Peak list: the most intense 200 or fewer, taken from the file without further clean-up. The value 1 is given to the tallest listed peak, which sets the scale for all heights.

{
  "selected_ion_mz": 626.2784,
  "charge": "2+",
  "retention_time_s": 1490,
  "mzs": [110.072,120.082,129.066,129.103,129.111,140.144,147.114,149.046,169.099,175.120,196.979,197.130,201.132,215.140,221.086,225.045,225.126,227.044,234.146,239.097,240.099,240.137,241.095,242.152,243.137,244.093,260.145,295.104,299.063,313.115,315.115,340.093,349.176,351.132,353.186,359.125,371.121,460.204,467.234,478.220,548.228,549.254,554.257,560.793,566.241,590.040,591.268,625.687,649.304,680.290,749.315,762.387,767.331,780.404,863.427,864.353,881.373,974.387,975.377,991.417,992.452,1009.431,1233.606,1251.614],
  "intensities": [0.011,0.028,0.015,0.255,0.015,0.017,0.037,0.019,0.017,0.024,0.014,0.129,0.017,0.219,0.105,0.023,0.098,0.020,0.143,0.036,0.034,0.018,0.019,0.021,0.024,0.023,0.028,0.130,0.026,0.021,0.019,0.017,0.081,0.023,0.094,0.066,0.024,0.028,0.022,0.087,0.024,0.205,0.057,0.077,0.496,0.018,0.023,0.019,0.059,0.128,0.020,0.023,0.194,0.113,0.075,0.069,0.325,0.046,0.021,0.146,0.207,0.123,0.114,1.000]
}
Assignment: ELQNSMAEDSK
Confidence: near certain
Runners-up: -
Modifications: none
Molecular formula: C49H82N14O22S
Monoisotopic mass: 1250.5449 Da
Precursor error: -2.1 ppm
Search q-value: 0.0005
Protein match: Structural maintenance of chromosomes protein 2 (Smc2, Q8CG48)
Residues: 333-343
Taxon: Mus musculus
Peak assignments:
y1-H2O	129.10
y1	147.11
a2	215.14
b2-H2O	225.13
y2	234.15
b2	243.14
y3	349.18
b3-H2O	353.19
y4-H2O	460.20
b4-H2O	467.23
y4	478.22
y5	549.25
b5-H2O	554.26
y6	680.29
y7-H2O	749.32
y7	767.33
y8-NH3	864.35
y8	881.37
y9-H2O	991.42
y9	1009.43

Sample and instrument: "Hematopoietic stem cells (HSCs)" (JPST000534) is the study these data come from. Taxon: Mus musculus. Sample conditions: material: hematopoietic stem cells. The peptides result from digestion with trypsin. Instrument used: Orbitrap Fusion Lumos.